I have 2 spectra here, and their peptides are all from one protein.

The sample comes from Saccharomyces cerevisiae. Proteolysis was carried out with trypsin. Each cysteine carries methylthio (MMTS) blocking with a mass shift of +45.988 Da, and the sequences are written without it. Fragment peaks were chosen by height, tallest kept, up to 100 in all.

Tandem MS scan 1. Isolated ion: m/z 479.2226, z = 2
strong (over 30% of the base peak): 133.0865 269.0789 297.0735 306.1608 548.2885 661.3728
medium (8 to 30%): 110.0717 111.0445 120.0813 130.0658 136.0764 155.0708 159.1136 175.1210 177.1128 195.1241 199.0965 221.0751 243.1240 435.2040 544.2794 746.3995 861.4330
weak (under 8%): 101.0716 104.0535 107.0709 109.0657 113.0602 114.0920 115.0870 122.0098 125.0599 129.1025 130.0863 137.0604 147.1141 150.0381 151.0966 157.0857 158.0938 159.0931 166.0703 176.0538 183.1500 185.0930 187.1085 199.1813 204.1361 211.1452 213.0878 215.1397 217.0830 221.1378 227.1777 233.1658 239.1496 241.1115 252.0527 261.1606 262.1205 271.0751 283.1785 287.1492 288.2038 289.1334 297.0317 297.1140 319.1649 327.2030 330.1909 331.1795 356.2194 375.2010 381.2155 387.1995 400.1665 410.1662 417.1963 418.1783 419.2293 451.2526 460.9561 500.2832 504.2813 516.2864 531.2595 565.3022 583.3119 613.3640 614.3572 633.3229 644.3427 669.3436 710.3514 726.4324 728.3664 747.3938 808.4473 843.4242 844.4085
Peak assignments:
104.0535  immonium M
120.0813  immonium F
122.0098  a1
158.0938  y1-NH3
175.1210  y1
199.1813  II-CO internal
227.1777  II internal
233.1658  FI-CO internal
261.1606  FI internal
269.0789  a2
289.1334  y2-NH3
297.0735  b2
306.1608  y2
356.2194  IIE internal
417.1963  y3-H2O
418.1783  y3-NH3
435.2040  y3
531.2595  y4-NH3
548.2885  y4
644.3427  y5-NH3
661.3728  y5
808.4473  y6
Top candidate: CFIIEMR
Reliability: 99%
Competing matches: none

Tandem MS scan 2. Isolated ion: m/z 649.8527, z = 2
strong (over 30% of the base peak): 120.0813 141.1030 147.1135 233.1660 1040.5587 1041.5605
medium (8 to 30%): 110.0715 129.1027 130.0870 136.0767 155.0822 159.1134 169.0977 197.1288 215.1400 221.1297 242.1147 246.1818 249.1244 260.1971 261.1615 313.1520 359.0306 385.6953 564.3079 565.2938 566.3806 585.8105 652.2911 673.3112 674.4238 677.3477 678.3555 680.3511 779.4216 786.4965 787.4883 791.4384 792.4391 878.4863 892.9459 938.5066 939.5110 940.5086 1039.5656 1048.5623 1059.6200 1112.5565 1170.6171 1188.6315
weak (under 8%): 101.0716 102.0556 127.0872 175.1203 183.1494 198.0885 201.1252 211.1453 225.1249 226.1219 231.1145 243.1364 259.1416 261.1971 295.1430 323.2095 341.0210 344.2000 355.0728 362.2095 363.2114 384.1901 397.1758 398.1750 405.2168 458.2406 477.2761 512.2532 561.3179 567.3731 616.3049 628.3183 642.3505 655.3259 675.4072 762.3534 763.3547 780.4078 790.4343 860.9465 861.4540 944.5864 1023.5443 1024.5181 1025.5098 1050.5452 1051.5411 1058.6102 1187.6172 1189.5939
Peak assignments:
102.0556  immonium E
120.0813  immonium F
129.1027  y1-H2O
130.0870  y1-NH3
147.1135  y1
233.1660  a2
260.1971  y2
261.1615  b2
344.2000  b3-H2O
362.2095  b3
677.3477  y6
790.4343  y7
Top candidate: IFTFLNSSEIK
Reliability: 99%
Competing matches: none

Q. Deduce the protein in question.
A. Tyrosine--tRNA ligase, mitochondrial (MSY1, P48527).

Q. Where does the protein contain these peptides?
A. IFTFLNSSEIK (342-352), CFIIEMR (486-492).

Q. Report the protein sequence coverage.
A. They cover 4% of the protein, 18 of its 492 residues.